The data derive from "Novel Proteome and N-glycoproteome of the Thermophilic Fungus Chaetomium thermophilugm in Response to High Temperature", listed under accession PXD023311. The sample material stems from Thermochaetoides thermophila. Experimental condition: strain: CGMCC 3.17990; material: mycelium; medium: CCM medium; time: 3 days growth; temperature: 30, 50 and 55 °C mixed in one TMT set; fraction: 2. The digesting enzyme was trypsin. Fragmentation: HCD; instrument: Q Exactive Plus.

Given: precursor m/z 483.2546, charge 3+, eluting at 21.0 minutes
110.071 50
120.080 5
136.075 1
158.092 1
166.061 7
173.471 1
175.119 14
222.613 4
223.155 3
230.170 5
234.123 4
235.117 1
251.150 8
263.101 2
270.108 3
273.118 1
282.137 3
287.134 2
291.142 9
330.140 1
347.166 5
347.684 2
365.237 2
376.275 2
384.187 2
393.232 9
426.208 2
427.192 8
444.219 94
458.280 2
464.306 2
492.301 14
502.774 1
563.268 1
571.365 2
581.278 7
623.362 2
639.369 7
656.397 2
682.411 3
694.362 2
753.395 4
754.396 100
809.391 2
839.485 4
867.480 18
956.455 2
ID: (tmt)-YVFDIHPGDR
Confidence: 99%
Modifications: a TMT 6/10/11-plex tag on the N-terminus
Error: -2.7 ppm
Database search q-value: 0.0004
From protein: Acetyl-coenzyme A synthetase (CTHT_0004420, G0RZW2)
Protein positions: 672-681
Species: Chaetomium thermophilum
Order taken from the database: G8-D9
Fragment assignments: 110.071 imm. H, 120.080 imm. F, 136.075 imm. Y, 158.092 y1-NH3+, 175.119 y1+, 222.613 y4++, 223.155 internal IH-CO, 230.170 intact tag, 235.117 internal HP, 251.150 internal IH, 263.101 internal FD, 270.108 internal PGD, 273.118 y2-NH3+, 282.137 y5-H2O++, 291.142 y5++, 330.140 y3-NH3+, 347.166 y3+, 347.684 y6++, 365.237 a1+, 393.232 b1+, 426.208 y4-H2O+, 427.192 y4-NH3+, 444.219 y4+, 464.306 a2+, 492.301 b2+, 502.774 b6++, 563.268 y5-H2O+, 581.278 y5+, 639.369 b3+, 694.362 y6+, 754.396 b4+, 809.391 y7+, 839.485 a5+, 867.480 b5+, 956.455 y8+